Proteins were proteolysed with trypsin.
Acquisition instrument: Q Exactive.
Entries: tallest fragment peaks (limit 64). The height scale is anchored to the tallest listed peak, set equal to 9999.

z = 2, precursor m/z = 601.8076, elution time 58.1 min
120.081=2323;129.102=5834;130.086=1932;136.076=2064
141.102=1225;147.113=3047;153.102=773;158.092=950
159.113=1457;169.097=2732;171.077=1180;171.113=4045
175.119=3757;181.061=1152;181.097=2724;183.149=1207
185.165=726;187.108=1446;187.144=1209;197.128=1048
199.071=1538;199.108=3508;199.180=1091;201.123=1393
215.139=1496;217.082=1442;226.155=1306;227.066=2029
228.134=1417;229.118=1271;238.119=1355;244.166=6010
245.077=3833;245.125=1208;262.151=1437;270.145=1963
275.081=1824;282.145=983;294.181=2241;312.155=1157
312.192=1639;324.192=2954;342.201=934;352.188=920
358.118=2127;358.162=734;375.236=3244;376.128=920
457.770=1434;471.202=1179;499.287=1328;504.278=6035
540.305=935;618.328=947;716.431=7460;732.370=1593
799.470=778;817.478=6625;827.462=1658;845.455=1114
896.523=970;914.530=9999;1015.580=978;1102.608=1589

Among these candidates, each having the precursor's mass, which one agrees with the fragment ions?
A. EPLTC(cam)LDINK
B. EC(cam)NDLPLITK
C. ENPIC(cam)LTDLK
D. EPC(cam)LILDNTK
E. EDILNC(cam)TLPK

The answer is E. Matched b and y ions: 1 for A, 1 for B, 1 for C, 1 for D and 7 for E.

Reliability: firm
Assignments: {"y2": 244.166, "y1-H2O": 129.102, "b2": 245.077, "y1": 147.113, "b2-H2O": 227.066, "y1-NH3": 130.086, "y6": 732.370, "a2": 217.082, "y2-H2O": 226.155, "y7": 845.455, "y5": 618.328, "b3": 358.162}